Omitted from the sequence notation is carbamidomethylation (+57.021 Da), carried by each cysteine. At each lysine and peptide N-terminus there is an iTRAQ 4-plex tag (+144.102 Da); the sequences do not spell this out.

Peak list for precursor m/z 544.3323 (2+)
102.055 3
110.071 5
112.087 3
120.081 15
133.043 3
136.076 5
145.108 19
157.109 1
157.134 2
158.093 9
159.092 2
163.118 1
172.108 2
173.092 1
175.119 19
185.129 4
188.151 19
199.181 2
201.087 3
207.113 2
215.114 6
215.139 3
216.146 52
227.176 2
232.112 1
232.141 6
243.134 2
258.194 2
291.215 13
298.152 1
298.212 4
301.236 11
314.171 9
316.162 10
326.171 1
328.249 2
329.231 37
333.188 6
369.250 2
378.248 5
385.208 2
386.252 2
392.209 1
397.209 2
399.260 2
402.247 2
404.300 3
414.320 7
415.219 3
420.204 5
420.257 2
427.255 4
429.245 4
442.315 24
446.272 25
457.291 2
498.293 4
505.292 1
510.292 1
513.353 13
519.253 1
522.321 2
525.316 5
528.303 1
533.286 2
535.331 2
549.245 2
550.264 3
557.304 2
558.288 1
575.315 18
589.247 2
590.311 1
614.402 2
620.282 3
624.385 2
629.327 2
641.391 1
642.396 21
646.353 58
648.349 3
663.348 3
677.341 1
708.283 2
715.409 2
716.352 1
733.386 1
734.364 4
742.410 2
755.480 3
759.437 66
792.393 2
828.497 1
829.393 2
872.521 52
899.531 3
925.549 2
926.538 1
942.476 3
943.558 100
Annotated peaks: 175.119: y1, 232.141: y2, 333.188: y3, 446.272: y4, 575.315: y5, 646.353: y6, 759.437: y7, 872.521: y8, 216.146: b1, 329.231: b2, 442.315: b3, 513.353: b4, 642.396: b5, 755.480: b6, 157.109: y1-H2O, 158.093: y1-NH3, 215.114: y2-NH3, 316.162: y3-NH3, 429.245: y4-NH3, 557.304: y5-H2O, 558.288: y5-NH3, 629.327: y6-NH3, 742.410: y7-NH3, 624.385: b5-H2O, 188.151: a1, 301.236: a2, 414.320: a3, 614.402: a5, 535.331: precursor-H2O²⁺, 157.134: internal LA-CO, 173.092: internal AE-CO, 185.129: internal LA, 199.181: internal IL-CO, 201.087: internal AE, 215.139: internal LT, 227.176: internal IL, 243.134: internal EL, 298.212: internal ILA, 314.171: internal LAE, 415.219: internal AELT, 427.255: internal ILAE, 102.055: imm(E), 112.087: imm(R-NH3), 145.108: tag ion
Hits: {"AILAELTGR": "99%"}
Modifications: only the fixed ones
Theoretical neutral mass: 1086.6519 Da
Error: -1.7 ppm
Share of listed intensity explained: 69%
Taxon: Mus musculus
Observed mass: 1086.650 Da

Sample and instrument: The origin of the sample is Mus musculus. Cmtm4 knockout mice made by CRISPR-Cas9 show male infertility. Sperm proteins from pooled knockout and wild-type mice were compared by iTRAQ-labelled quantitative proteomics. Conditions of this sample: material: sperm; itraq mix: Cmtm4 knockout and wild type. Proteins were cut into peptides with trypsin. Instrument used: Q Exactive.